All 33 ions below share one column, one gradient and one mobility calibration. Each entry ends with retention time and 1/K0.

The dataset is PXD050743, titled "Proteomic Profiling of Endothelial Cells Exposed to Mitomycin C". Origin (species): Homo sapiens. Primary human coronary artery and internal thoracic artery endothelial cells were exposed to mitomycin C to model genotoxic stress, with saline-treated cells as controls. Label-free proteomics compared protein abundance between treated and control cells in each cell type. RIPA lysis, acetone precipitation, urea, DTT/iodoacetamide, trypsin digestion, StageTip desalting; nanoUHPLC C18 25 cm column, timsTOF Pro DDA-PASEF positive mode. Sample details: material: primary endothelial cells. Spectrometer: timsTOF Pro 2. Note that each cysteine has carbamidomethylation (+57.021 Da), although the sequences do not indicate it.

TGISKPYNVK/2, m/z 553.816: 9.7 min, 1/K0 0.934
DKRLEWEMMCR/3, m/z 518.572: 23.5 min, 1/K0 0.768
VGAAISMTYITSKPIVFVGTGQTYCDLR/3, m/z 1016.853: 54.9 min, 1/K0 1.152
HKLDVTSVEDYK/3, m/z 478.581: 16.3 min, 1/K0 0.783
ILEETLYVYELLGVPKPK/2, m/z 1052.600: 59.8 min, 1/K0 1.291
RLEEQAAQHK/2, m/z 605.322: 5.4 min, 1/K0 0.904
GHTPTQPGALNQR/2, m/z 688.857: 8.3 min, 1/K0 0.965
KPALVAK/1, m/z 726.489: 6.3 min, 1/K0 1.035
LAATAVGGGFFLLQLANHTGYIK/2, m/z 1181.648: 60.6 min, 1/K0 1.461
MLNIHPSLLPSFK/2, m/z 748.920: 47.7 min, 1/K0 1.049
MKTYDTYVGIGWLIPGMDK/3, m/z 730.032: 58.9 min, 1/K0 0.867
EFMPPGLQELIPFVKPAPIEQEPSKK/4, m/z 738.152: 60.1 min, 1/K0 0.992
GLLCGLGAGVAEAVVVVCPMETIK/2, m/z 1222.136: 61.4 min, 1/K0 1.449
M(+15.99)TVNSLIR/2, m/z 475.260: 15.8 min, 1/K0 0.844
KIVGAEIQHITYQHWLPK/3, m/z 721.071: 33.2 min, 1/K0 0.965
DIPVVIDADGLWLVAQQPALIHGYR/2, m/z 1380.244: 61.7 min, 1/K0 1.512
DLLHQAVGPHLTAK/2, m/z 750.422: 26.5 min, 1/K0 1.049
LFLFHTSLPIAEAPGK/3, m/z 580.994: 52.1 min, 1/K0 0.811
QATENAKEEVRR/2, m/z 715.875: 5.7 min, 1/K0 0.980
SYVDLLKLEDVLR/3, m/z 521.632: 56.9 min, 1/K0 0.815
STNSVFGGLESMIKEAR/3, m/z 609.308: 48.7 min, 1/K0 0.756
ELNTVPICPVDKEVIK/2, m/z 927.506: 33.1 min, 1/K0 1.131
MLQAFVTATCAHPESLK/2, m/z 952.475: 33.1 min, 1/K0 1.205
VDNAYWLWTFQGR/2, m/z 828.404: 54.8 min, 1/K0 1.046
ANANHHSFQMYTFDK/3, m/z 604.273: 19.5 min, 1/K0 0.810
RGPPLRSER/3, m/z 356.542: 5.9 min, 1/K0 0.721
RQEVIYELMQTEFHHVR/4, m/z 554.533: 41.2 min, 1/K0 0.795
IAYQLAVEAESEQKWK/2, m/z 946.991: 32.0 min, 1/K0 1.212
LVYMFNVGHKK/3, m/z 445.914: 22.1 min, 1/K0 0.721
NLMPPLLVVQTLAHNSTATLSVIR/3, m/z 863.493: 62.8 min, 1/K0 1.105
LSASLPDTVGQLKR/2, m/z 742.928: 28.0 min, 1/K0 1.061
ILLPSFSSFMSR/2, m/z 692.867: 58.4 min, 1/K0 0.969
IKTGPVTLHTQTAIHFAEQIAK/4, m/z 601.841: 37.0 min, 1/K0 0.884